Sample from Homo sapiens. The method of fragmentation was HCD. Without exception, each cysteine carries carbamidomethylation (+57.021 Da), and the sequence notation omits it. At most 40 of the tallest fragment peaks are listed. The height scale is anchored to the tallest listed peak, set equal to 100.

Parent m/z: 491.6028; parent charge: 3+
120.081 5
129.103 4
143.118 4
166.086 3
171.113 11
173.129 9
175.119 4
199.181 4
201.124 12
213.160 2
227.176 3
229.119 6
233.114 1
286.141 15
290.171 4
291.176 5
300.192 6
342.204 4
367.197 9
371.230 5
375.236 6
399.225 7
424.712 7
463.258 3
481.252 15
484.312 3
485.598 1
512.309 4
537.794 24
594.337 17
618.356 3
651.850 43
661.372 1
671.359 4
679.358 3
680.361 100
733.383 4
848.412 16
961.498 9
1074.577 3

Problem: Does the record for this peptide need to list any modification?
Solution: No.

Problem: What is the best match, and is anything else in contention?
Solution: {"LGDLLIDDKDTVR": "very high"}

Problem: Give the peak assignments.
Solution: {"175.119": "y1+", "375.236": "y3+", "618.356": "y5+", "733.383": "y6+", "367.197": "y6++", "848.412": "y7+", "424.712": "y7++", "961.498": "y8+", "481.252": "y8++", "1074.577": "y9+", "537.794": "y9++", "594.337": "y10++", "651.850": "y11++", "680.361": "y12++", "171.113": "b2+", "286.141": "b3+", "399.225": "b4+", "512.309": "b5+", "671.359": "y12-H2O++", "143.118": "a2+", "371.230": "a4+", "484.312": "a5+", "485.598": "p-H2O+++", "173.129": "internal TV-CO", "199.181": "internal LL-CO", "201.124": "internal TV", "227.176": "internal LL", "229.119": "internal DL", "342.204": "internal DLL"}

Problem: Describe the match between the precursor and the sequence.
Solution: The computed m/z is 491.6034; the error is therefore -1.1 ppm.

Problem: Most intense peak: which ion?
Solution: m/z 680.361: y12++, the last 12 residues (GDLLIDDKDTVR), charge 2+.

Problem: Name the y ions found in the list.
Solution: y1, y3, y5, y6, y7, y8, y9, y10, y11 and y12.

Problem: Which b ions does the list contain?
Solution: b2, b3, b4 and b5.